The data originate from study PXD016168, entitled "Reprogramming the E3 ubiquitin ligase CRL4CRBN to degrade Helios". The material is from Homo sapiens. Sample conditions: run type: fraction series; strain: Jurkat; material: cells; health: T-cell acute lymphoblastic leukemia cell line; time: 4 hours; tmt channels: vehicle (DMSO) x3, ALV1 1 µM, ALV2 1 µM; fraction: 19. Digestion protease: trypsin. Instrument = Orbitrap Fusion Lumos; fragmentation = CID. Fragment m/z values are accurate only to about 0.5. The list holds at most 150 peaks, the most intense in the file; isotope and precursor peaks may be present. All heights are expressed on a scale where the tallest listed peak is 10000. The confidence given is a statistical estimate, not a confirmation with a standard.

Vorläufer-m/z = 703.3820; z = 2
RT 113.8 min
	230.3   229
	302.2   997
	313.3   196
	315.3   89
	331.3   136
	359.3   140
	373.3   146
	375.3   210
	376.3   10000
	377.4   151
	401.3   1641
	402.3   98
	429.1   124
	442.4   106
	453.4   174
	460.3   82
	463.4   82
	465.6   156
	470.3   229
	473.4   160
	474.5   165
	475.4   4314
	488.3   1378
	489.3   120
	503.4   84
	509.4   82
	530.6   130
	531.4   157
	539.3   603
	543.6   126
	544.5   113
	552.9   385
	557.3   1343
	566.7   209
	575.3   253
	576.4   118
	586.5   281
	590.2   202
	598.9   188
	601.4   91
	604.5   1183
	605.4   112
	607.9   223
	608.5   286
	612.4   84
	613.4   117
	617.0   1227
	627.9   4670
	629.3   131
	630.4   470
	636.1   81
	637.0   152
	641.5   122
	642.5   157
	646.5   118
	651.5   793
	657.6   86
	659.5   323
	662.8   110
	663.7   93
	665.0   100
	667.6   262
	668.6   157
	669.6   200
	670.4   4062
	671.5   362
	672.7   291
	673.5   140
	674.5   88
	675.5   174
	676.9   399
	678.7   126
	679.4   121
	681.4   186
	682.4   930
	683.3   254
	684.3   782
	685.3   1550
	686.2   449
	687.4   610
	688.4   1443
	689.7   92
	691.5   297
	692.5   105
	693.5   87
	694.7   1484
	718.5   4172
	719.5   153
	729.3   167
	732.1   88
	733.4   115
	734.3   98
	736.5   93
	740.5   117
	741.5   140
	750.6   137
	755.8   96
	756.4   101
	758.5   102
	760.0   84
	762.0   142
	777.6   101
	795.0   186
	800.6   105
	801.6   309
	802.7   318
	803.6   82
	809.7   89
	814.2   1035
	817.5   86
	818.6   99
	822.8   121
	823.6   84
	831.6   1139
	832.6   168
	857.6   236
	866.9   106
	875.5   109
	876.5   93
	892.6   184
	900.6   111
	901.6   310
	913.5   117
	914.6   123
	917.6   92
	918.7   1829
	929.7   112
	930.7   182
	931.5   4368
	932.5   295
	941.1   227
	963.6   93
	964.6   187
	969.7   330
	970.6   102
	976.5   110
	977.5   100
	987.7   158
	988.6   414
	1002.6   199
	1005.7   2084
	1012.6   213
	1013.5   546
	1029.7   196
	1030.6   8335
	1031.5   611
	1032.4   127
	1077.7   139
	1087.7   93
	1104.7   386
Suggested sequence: (+42.01)-MQVSSLNEVK(+229.16)
ID confidence: 0.99
Molecular formula: C57[13C]4H105N14[15N]O20S
Error: +0.6 ppm
Backbone bonds with an ion: 9 of 9
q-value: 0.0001
Protein match: Nucleolar protein 10 (NOL10, Q9BSC4)
Residues: 1-10
Precursor neutral mass: 1404.749 Da
Residues the ladder does not order: none
Explained peaks: 376.3 = y1, 1030.6 = b9, 931.5 = b8, 475.4 = y2, 718.5 = y4, 670.4 = b6-H2O, 1005.7 = y7, 918.7 = y6, 401.3 = b3, 694.7 = prec-H2O++, 688.4 = b6, 488.3 = b4, 557.3 = b5-H2O, 617.0 = y9++, 604.5 = y3, 831.6 = y5, 302.2 = b2, 1031.5 = b9 13C, 1013.5 = b9-NH3, 988.6 = y7-NH3, 1104.7 = y8, 552.9 = y8++, 901.6 = y6-NH3, 932.5 = b8 13C, 586.5 = y3-H2O, 575.3 = b5, 470.3 = b4-H2O, 1012.6 = b9-H2O, 832.6 = y5 13C, 719.5 = y4 13C, 377.4 = y1 13C, 489.3 = b4 13C, 576.4 = b5 13C, 605.4 = y3 13C, 402.3 = b3 13C